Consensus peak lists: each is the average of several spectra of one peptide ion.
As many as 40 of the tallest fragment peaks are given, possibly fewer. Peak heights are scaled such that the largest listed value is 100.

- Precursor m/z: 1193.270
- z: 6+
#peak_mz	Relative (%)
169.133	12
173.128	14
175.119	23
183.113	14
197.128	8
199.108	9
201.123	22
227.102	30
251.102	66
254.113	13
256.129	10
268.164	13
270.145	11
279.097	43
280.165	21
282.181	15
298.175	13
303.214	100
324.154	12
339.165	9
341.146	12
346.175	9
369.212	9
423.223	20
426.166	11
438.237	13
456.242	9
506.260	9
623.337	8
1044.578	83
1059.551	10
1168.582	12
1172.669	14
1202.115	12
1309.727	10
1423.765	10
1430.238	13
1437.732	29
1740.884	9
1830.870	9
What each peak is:
m/z 169.13: int. PV-CO
m/z 173.13: int. VT-CO
m/z 175.12: y1
m/z 183.11: int. VT-H2O
m/z 197.13: int. PV
m/z 199.11: int. PE-CO
m/z 201.12: int. VT
m/z 227.10: int. PE
m/z 251.10: a2
m/z 268.16: int. PAV
m/z 279.10: b2
m/z 280.17: int. PVT-H2O
m/z 298.18: int. PVT
m/z 303.21: y2
m/z 324.15: int. PEP
m/z 346.18: int. TFP
m/z 423.22: int. PEPV
m/z 426.17: b3
m/z 506.26: int. QTYI
m/z 623.34: int. PEPVTV
m/z 1044.58: y9
m/z 1172.67: y10
m/z 1202.12: y21²⁺
m/z 1309.73: y11
m/z 1423.77: y12
m/z 1437.73: y26²⁺
Candidate: DYFPEPVTVSWNSGALTSGVHTFPAVLQSSGLYSLSSVVTVPSSSLGTQTYICNVNHKPSNTKVDKR
Reliability: 60%
Lower-ranked matches: other (prob. 40%)

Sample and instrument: Fragmentation used: HCD.